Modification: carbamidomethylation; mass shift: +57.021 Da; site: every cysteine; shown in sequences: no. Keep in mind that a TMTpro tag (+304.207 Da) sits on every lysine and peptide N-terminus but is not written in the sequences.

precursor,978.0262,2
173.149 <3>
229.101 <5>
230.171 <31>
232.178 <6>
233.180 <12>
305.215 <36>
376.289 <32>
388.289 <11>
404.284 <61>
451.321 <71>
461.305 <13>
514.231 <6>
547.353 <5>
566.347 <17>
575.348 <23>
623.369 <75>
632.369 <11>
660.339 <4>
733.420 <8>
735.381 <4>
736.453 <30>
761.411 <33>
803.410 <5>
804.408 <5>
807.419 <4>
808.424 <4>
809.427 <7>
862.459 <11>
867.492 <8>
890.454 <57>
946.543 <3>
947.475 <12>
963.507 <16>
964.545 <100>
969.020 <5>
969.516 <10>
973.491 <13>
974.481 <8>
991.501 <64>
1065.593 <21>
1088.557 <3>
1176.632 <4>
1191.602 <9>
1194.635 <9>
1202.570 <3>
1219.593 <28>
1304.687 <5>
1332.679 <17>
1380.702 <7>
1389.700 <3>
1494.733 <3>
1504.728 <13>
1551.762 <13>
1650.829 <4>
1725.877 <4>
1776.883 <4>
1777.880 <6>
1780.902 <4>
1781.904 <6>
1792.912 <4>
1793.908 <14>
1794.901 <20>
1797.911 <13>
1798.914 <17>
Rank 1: VGNGEETPMIGDK - confident
Modifications: only the fixed ones | Precursor mass error: +2.6 ppm | Cleavages seen: 12 of 12 | Source protein: Peptidyl-prolyl cis-trans isomerase FKBP5 (FKBP5, Q13451) | Taxon: Homo sapiens | Residues whose order the peaks leave open: none
Matched peaks:
- internal-PM, 229.101
- intact tag, 305.215
- a1, 376.289
- b1, 404.284
- y1, 451.321
- b2, 461.305
- internal-PMIGD, 514.231
- a3, 547.353
- y2, 566.347
- b3, 575.348
- y3, 623.369
- b4, 632.369
- a5, 733.420
- y4, 736.453
- b5, 761.411
- a6, 862.459
- y5, 867.492
- b6, 890.454
- y6-H2O, 946.543
- a7, 963.507
- y6, 964.545
- precursor-H2O²⁺, 969.020
- precursor-NH3²⁺, 969.516
- b7-H2O, 973.491
- b7-NH3, 974.481
- b7, 991.501
- y7, 1065.593
- b8, 1088.557
- y8-H2O, 1176.632
- a9, 1191.602
- y8, 1194.635
- b9-NH3, 1202.570
- b9, 1219.593
- a10, 1304.687
- b10, 1332.679
- y10, 1380.702
- b11, 1389.700
- y11, 1494.733
- b12, 1504.728
- y12, 1551.762

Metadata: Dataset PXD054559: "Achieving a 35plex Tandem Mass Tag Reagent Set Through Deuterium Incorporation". The sample was obtained from Homo sapiens. The sample: material: cells. Proteins were cut into peptides with trypsin. Precursors were fragmented using HCD.